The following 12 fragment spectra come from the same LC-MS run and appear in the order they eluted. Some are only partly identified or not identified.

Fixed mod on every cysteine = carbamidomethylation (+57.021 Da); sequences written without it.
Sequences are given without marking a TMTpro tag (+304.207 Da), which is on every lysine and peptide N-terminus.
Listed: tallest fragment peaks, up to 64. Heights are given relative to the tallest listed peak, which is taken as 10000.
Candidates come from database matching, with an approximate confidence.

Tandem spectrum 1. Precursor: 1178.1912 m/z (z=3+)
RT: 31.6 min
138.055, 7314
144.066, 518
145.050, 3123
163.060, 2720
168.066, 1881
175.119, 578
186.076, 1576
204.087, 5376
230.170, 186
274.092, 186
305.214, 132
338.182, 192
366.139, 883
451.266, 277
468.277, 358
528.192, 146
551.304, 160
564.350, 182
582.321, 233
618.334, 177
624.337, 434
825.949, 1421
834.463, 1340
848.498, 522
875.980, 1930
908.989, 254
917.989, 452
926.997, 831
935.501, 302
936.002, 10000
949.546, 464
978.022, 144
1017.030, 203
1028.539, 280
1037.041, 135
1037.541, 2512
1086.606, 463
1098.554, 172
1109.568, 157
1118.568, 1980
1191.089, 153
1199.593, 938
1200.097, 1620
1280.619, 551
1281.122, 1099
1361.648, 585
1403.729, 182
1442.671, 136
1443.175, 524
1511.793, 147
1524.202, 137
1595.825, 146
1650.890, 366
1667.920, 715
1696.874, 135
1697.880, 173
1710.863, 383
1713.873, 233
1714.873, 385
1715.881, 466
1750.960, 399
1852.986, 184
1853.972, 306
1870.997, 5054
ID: YN(+1864.63)HTGQVIIYR
Probability correct: 90%
Source protein: Integrin alpha-1 (ITGA1, P56199)
Peak labels:
138.055, 7314 HexNAc fragment oxonium
144.066, 518 HexNAc fragment oxonium
145.050, 3123 n/a
163.060, 2720 n/a
168.066, 1881 HexNAc-2H2O oxonium
175.119, 578 y1
186.076, 1576 HexNAc-H2O oxonium
204.087, 5376 HexNAc oxonium
230.170, 186 n/a
274.092, 186 n/a
305.214, 132 cleaved tag
338.182, 192 y2
366.139, 883 HexHexNAc oxonium
451.266, 277 y3
468.277, 358 b1
528.192, 146 Hex2HexNAc oxonium
551.304, 160 n/a
564.350, 182 y4
582.321, 233 b2
618.334, 177 n/a
624.337, 434 Y1+++
825.949, 1421 n/a
834.463, 1340 Y0++
848.498, 522 y7
875.980, 1930 n/a
908.989, 254 n/a
917.989, 452 n/a
926.997, 831 n/a
935.501, 302 n/a
936.002, 10000 Y1++
949.546, 464 y8
978.022, 144 n/a
1017.030, 203 n/a
1028.539, 280 n/a
1037.041, 135 n/a
1037.541, 2512 Y2++
1086.606, 463 y9
1098.554, 172 n/a
1109.568, 157 n/a
1118.568, 1980 Y3++
1191.089, 153 n/a
1199.593, 938 Y4++
1200.097, 1620 Y4++ isotope
1280.619, 551 Y5++
1281.122, 1099 Y5++ isotope
1361.648, 585 n/a
1403.729, 182 n/a
1442.671, 136 n/a
1443.175, 524 n/a
1511.793, 147 n/a
1524.202, 137 n/a
1595.825, 146 n/a
1650.890, 366 n/a
1667.920, 715 Y0
1696.874, 135 n/a
1697.880, 173 n/a
1710.863, 383 n/a
1713.873, 233 n/a
1714.873, 385 n/a
1715.881, 466 n/a
1750.960, 399 n/a
1852.986, 184 n/a
1853.972, 306 n/a
1870.997, 5054 Y1

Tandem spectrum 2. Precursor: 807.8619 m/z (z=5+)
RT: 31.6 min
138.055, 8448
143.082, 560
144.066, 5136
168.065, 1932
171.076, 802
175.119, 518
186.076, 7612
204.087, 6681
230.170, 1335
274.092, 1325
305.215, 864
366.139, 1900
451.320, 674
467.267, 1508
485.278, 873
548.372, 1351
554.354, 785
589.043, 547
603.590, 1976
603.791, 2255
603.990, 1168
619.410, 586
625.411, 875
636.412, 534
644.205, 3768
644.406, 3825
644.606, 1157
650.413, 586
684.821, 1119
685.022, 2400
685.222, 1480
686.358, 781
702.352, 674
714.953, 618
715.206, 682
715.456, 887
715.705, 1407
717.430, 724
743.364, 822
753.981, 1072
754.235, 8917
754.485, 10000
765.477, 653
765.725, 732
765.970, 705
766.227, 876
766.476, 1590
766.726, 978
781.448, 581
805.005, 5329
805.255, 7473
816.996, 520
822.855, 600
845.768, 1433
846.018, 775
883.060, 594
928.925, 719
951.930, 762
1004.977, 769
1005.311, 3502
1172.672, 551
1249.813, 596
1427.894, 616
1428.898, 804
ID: no confident match

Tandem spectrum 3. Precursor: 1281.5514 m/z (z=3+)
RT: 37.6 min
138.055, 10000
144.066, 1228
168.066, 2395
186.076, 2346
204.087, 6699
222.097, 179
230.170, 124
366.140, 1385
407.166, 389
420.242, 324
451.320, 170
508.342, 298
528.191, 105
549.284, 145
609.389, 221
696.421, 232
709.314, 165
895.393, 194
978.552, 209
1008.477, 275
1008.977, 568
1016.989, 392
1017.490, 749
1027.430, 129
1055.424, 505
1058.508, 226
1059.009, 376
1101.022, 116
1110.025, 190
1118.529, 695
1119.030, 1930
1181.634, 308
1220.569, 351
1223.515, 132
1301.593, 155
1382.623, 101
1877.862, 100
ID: DECWCPANSTGK with an N-glycan of about 1810 Da, composition not settled
Probability correct: 90%
Peak labels:
138.055, 10000 HexNAc fragment oxonium
144.066, 1228 HexNAc fragment oxonium
168.066, 2395 HexNAc-2H2O oxonium
186.076, 2346 HexNAc-H2O oxonium
204.087, 6699 HexNAc oxonium
222.097, 179 n/a
230.170, 124 n/a
366.140, 1385 HexHexNAc oxonium
407.166, 389 n/a
420.242, 324 b1
451.320, 170 y1
508.342, 298 y2
528.191, 105 Hex2HexNAc oxonium
549.284, 145 b2
609.389, 221 y3
696.421, 232 y4
709.314, 165 b3
895.393, 194 b4
978.552, 209 y7
1008.477, 275 n/a
1008.977, 568 n/a
1016.989, 392 Y0++
1017.490, 749 Y0++ isotope
1027.430, 129 a5
1055.424, 505 b5
1058.508, 226 n/a
1059.009, 376 n/a
1101.022, 116 n/a
1110.025, 190 n/a
1118.529, 695 Y1++
1119.030, 1930 n/a
1181.634, 308 n/a
1220.569, 351 n/a
1223.515, 132 b7
1301.593, 155 n/a
1382.623, 101 n/a
1877.862, 100 n/a

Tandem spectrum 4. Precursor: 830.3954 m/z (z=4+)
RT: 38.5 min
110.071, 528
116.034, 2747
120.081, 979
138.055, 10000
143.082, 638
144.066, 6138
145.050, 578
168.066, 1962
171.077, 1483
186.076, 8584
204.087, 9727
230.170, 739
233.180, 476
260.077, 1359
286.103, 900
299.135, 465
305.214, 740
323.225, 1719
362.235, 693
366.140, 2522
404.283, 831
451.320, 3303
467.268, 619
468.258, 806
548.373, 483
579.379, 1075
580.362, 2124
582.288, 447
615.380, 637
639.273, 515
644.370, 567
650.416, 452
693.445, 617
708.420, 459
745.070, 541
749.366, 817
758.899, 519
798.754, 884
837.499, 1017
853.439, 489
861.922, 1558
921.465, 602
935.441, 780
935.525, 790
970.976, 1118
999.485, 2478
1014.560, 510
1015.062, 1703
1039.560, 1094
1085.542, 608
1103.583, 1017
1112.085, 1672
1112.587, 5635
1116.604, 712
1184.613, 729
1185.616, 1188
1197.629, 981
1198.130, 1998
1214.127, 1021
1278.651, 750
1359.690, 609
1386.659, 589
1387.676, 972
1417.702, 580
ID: QESSTTFVSDGSLEK + O-linked sugar of composition HexNAc3Hex3 (+1095.397 Da) (site open)
Probability correct: 90%
Peak labels:
110.071, 528 n/a
116.034, 2747 n/a
120.081, 979 imm(F)
138.055, 10000 HexNAc fragment oxonium
143.082, 638 n/a
144.066, 6138 HexNAc fragment oxonium
145.050, 578 n/a
168.066, 1962 HexNAc-2H2O oxonium
171.077, 1483 n/a
186.076, 8584 HexNAc-H2O oxonium
204.087, 9727 HexNAc oxonium
230.170, 739 n/a
233.180, 476 n/a
260.077, 1359 n/a
286.103, 900 n/a
299.135, 465 n/a
305.214, 740 cleaved tag
323.225, 1719 n/a
362.235, 693 n/a
366.140, 2522 HexHexNAc oxonium
404.283, 831 n/a
451.320, 3303 y1
467.268, 619 n/a
468.258, 806 y6-NH3++
548.373, 483 n/a
579.379, 1075 n/a
580.362, 2124 y2
582.288, 447 n/a
615.380, 637 n/a
639.273, 515 n/a
644.370, 567 n/a
650.416, 452 n/a
693.445, 617 y3
708.420, 459 n/a
745.070, 541 n/a
749.366, 817 n/a
758.899, 519 n/a
798.754, 884 n/a
837.499, 1017 y5
853.439, 489 n/a
861.922, 1558 n/a
921.465, 602 n/a
935.441, 780 n/a
935.525, 790 n/a
970.976, 1118 n/a
999.485, 2478 n/a
1014.560, 510 n/a
1015.062, 1703 n/a
1039.560, 1094 y7
1085.542, 608 b7
1103.583, 1017 n/a
1112.085, 1672 Y0++
1112.587, 5635 n/a
1116.604, 712 n/a
1184.613, 729 b8
1185.616, 1188 n/a
1197.629, 981 n/a
1198.130, 1998 n/a
1214.127, 1021 n/a
1278.651, 750 n/a
1359.690, 609 n/a
1386.659, 589 b10
1387.676, 972 n/a
1417.702, 580 n/a

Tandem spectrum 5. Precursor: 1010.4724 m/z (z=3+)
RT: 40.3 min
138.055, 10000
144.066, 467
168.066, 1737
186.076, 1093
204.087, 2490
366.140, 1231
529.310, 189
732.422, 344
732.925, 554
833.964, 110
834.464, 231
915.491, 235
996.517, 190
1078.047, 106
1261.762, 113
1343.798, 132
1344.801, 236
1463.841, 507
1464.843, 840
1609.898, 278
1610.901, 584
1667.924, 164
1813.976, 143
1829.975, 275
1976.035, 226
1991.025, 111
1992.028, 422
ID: not identified

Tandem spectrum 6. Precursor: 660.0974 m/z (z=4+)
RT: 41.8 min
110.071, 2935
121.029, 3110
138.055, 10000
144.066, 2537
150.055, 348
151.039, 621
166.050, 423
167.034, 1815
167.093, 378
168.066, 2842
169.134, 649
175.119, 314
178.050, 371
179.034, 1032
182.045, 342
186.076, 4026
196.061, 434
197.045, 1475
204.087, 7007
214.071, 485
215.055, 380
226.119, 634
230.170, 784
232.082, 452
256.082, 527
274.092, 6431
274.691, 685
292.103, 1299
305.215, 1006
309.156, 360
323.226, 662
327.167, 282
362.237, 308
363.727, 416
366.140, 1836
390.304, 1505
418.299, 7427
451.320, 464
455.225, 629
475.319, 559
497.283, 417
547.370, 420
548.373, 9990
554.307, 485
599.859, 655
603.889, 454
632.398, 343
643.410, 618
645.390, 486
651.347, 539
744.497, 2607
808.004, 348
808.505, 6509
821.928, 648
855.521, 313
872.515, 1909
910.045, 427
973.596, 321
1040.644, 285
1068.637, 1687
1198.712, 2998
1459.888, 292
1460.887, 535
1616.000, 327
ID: IPQT(+1021.36)QPVPK
Probability correct: 90%
Source protein: Target of Nesh-SH3 (ABI3BP, Q7Z7G0)
Peak labels:
110.071, 2935 n/a
121.029, 3110 n/a
138.055, 10000 HexNAc fragment oxonium
144.066, 2537 HexNAc fragment oxonium
150.055, 348 n/a
151.039, 621 n/a
166.050, 423 n/a
167.034, 1815 n/a
167.093, 378 n/a
168.066, 2842 HexNAc-2H2O oxonium
169.134, 649 n/a
175.119, 314 n/a
178.050, 371 n/a
179.034, 1032 n/a
182.045, 342 n/a
186.076, 4026 HexNAc-H2O oxonium
196.061, 434 n/a
197.045, 1475 n/a
204.087, 7007 HexNAc oxonium
214.071, 485 n/a
215.055, 380 n/a
226.119, 634 int. PQ
230.170, 784 n/a
232.082, 452 n/a
256.082, 527 n/a
274.092, 6431 NeuAc-H2O oxonium
274.691, 685 y2++
292.103, 1299 NeuAc oxonium
305.215, 1006 cleaved tag
309.156, 360 int. PQT-H2O
323.226, 662 n/a
327.167, 282 int. PQT
362.237, 308 n/a
363.727, 416 n/a
366.140, 1836 HexHexNAc oxonium
390.304, 1505 a1
418.299, 7427 b1
451.320, 464 y1
455.225, 629 int. PQTQ
475.319, 559 n/a
497.283, 417 n/a
547.370, 420 n/a
548.373, 9990 y2
554.307, 485 n/a
599.859, 655 y8++
603.889, 454 n/a
632.398, 343 n/a
643.410, 618 b3
645.390, 486 n/a
651.347, 539 int. PQTQPV
744.497, 2607 y4
808.004, 348 n/a
808.505, 6509 Y0++
821.928, 648 n/a
855.521, 313 y5-NH3
872.515, 1909 b5
910.045, 427 Y1++
973.596, 321 y6
1040.644, 285 a7
1068.637, 1687 b7
1198.712, 2998 y8
1459.888, 292 n/a
1460.887, 535 n/a
1616.000, 327 Y0

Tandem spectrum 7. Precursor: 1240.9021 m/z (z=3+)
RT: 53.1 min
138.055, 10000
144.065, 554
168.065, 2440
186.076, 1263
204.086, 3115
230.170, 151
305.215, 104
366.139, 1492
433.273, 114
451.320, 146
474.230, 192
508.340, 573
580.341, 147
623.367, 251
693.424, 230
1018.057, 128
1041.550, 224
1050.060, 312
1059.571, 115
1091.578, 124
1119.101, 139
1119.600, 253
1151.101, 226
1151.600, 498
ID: unknown

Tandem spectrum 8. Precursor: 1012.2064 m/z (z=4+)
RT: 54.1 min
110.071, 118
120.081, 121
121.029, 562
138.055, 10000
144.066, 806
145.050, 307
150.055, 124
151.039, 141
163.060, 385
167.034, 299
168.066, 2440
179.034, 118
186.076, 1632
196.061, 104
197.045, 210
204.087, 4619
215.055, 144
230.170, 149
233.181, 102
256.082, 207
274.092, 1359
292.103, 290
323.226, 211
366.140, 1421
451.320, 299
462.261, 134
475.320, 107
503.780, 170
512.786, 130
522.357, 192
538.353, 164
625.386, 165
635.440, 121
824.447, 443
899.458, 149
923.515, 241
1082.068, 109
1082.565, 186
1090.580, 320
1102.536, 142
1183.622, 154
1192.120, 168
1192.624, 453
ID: GIFSDVTASVCNSSK, glycosylated (about 1865 Da of glycan, composition uncertain), taking the precursor as the M+1 isotope peak
Probability correct: 90%
Peak labels:
110.071, 118 n/a
120.081, 121 imm(F)
121.029, 562 n/a
138.055, 10000 HexNAc fragment oxonium
144.066, 806 HexNAc fragment oxonium
145.050, 307 n/a
150.055, 124 n/a
151.039, 141 n/a
163.060, 385 n/a
167.034, 299 n/a
168.066, 2440 HexNAc-2H2O oxonium
179.034, 118 n/a
186.076, 1632 HexNAc-H2O oxonium
196.061, 104 n/a
197.045, 210 n/a
204.087, 4619 HexNAc oxonium
215.055, 144 n/a
230.170, 149 n/a
233.181, 102 n/a
256.082, 207 n/a
274.092, 1359 n/a
292.103, 290 n/a
323.226, 211 n/a
366.140, 1421 HexHexNAc oxonium
451.320, 299 y1
462.261, 134 n/a
475.320, 107 b2
503.780, 170 n/a
512.786, 130 n/a
522.357, 192 n/a
538.353, 164 y2
625.386, 165 y3
635.440, 121 n/a
824.447, 443 b5
899.458, 149 y5
923.515, 241 b6
1082.068, 109 n/a
1082.565, 186 n/a
1090.580, 320 Y0++
1102.536, 142 n/a
1183.622, 154 n/a
1192.120, 168 Y1++
1192.624, 453 Y1++ isotope

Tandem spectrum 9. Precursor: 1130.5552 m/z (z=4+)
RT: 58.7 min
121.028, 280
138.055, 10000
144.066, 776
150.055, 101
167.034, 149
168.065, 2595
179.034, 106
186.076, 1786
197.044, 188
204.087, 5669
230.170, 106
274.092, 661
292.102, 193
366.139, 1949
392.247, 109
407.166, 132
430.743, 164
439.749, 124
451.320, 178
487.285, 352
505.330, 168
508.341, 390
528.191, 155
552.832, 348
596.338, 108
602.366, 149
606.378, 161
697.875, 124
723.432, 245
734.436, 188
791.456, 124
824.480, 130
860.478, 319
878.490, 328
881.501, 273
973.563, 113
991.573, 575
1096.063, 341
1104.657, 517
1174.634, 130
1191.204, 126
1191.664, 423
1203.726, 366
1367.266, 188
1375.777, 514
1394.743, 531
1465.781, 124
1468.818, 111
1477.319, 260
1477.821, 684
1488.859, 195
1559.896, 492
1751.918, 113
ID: none found

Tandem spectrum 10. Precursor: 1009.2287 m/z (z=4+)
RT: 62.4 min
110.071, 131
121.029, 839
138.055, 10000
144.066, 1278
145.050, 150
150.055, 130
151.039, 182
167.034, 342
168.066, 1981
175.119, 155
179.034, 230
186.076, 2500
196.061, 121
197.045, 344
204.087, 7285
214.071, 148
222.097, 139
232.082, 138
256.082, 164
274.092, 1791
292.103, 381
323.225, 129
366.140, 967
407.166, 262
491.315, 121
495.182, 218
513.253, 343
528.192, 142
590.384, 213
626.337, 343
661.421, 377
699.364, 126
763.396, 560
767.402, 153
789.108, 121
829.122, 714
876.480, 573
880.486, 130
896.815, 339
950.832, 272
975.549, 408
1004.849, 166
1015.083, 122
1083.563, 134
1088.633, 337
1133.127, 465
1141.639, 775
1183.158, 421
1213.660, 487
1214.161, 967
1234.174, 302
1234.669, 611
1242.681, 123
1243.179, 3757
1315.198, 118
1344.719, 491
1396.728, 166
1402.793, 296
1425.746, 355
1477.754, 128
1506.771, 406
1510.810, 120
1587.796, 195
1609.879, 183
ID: NSFNISNLLVLHLSHNR, glycosylated (about 1752 Da of glycan, composition uncertain)
Probability correct: 90%
Peak labels:
110.071, 131 imm(H)
121.029, 839 n/a
138.055, 10000 HexNAc fragment oxonium
144.066, 1278 HexNAc fragment oxonium
145.050, 150 n/a
150.055, 130 n/a
151.039, 182 n/a
167.034, 342 n/a
168.066, 1981 HexNAc-2H2O oxonium
175.119, 155 y1
179.034, 230 n/a
186.076, 2500 HexNAc-H2O oxonium
196.061, 121 n/a
197.045, 344 n/a
204.087, 7285 HexNAc oxonium
214.071, 148 n/a
222.097, 139 n/a
232.082, 138 n/a
256.082, 164 n/a
274.092, 1791 NeuAc-H2O oxonium
292.103, 381 NeuAc oxonium
323.225, 129 n/a
366.140, 967 HexHexNAc oxonium
407.166, 262 n/a
491.315, 121 n/a
495.182, 218 n/a
513.253, 343 y4
528.192, 142 Hex2HexNAc oxonium
590.384, 213 n/a
626.337, 343 y5
661.421, 377 n/a
699.364, 126 n/a
763.396, 560 y6
767.402, 153 b4
789.108, 121 n/a
829.122, 714 Y1+++
876.480, 573 y7
880.486, 130 b5
896.815, 339 Y2+++
950.832, 272 Y3+++
975.549, 408 y8
1004.849, 166 Y4+++
1015.083, 122 n/a
1083.563, 134 n/a
1088.633, 337 y9
1133.127, 465 n/a
1141.639, 775 Y0++
1183.158, 421 n/a
1213.660, 487 n/a
1214.161, 967 n/a
1234.174, 302 n/a
1234.669, 611 n/a
1242.681, 123 n/a
1243.179, 3757 Y1++
1315.198, 118 n/a
1344.719, 491 Y2++
1396.728, 166 n/a
1402.793, 296 y12
1425.746, 355 Y3++
1477.754, 128 n/a
1506.771, 406 Y4++
1510.810, 120 n/a
1587.796, 195 Y5++
1609.879, 183 n/a

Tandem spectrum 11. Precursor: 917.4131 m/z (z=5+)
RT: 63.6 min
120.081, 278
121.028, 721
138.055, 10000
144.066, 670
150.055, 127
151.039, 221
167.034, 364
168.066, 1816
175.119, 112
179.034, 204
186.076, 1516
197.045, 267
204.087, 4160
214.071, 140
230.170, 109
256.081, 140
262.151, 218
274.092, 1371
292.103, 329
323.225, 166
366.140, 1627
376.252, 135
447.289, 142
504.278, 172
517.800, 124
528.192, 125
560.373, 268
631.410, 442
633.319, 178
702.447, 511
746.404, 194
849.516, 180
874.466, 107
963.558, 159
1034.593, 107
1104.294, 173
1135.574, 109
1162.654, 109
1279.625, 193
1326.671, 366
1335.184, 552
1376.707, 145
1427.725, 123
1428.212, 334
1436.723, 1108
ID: AALAAFNAQNN(+1913.68)GSNFQLEEISR
Probability correct: 90%
Source protein: Alpha-2-HS-glycoprotein (AHSG, P02765)
Peak labels:
120.081, 278 imm(F)
121.028, 721 n/a
138.055, 10000 HexNAc fragment oxonium
144.066, 670 HexNAc fragment oxonium
150.055, 127 n/a
151.039, 221 n/a
167.034, 364 n/a
168.066, 1816 HexNAc-2H2O oxonium
175.119, 112 y1
179.034, 204 n/a
186.076, 1516 HexNAc-H2O oxonium
197.045, 267 n/a
204.087, 4160 HexNAc oxonium
214.071, 140 n/a
230.170, 109 n/a
256.081, 140 n/a
262.151, 218 y2
274.092, 1371 NeuAc-H2O oxonium
292.103, 329 NeuAc oxonium
323.225, 166 n/a
366.140, 1627 HexHexNAc oxonium
376.252, 135 b1
447.289, 142 b2
504.278, 172 y4
517.800, 124 n/a
528.192, 125 Hex2HexNAc oxonium
560.373, 268 b3
631.410, 442 b4
633.319, 178 y5
702.447, 511 b5
746.404, 194 y6
849.516, 180 b6
874.466, 107 y7
963.558, 159 b7
1034.593, 107 b8
1104.294, 173 n/a
1135.574, 109 y9
1162.654, 109 b9
1279.625, 193 y11
1326.671, 366 n/a
1335.184, 552 Y0++
1376.707, 145 n/a
1427.725, 123 n/a
1428.212, 334 n/a
1436.723, 1108 Y1++

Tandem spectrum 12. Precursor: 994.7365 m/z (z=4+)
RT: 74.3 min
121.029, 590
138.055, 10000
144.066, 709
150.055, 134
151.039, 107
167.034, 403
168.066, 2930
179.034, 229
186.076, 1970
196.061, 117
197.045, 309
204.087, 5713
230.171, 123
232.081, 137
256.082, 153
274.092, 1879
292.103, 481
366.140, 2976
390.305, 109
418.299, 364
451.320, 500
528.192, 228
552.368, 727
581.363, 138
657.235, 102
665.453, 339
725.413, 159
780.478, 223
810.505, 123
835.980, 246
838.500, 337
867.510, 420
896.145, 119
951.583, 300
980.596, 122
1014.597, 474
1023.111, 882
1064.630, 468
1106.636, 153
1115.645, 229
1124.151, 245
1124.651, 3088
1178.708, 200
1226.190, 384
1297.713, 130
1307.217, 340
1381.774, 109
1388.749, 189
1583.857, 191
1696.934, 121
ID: IYSGILNLSDITK with an N-glycan of about 1931 Da, composition not settled
Probability correct: 90%
Peak labels:
121.029, 590 n/a
138.055, 10000 HexNAc fragment oxonium
144.066, 709 HexNAc fragment oxonium
150.055, 134 n/a
151.039, 107 n/a
167.034, 403 n/a
168.066, 2930 HexNAc-2H2O oxonium
179.034, 229 n/a
186.076, 1970 HexNAc-H2O oxonium
196.061, 117 n/a
197.045, 309 n/a
204.087, 5713 HexNAc oxonium
230.171, 123 n/a
232.081, 137 n/a
256.082, 153 n/a
274.092, 1879 n/a
292.103, 481 n/a
366.140, 2976 HexHexNAc oxonium
390.305, 109 a1
418.299, 364 b1
451.320, 500 y1
528.192, 228 Hex2HexNAc oxonium
552.368, 727 y2
581.363, 138 b2
657.235, 102 n/a
665.453, 339 y3
725.413, 159 b4
780.478, 223 y4
810.505, 123 a5
835.980, 246 n/a
838.500, 337 b5
867.510, 420 y5
896.145, 119 n/a
951.583, 300 b6
980.596, 122 y6
1014.597, 474 n/a
1023.111, 882 Y0++
1064.630, 468 n/a
1106.636, 153 n/a
1115.645, 229 n/a
1124.151, 245 n/a
1124.651, 3088 Y1++
1178.708, 200 b8
1226.190, 384 Y2++
1297.713, 130 n/a
1307.217, 340 Y3++
1381.774, 109 n/a
1388.749, 189 n/a
1583.857, 191 n/a
1696.934, 121 n/a

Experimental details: The biological source of the sample is Homo sapiens. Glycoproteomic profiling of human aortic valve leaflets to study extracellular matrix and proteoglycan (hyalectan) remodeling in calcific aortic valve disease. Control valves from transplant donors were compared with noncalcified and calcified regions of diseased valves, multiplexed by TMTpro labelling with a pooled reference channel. Sample conditions: material: aortic valve leaflet; extract: guanidine HCl extract, glycopeptide enriched (HILIC-Z); multiplexed groups: control valve, noncalcified and calcified regions of diseased valve, pooled reference. The proteins were cleaved with trypsin. Fragmentation: HCD; instrument: Orbitrap Ascend.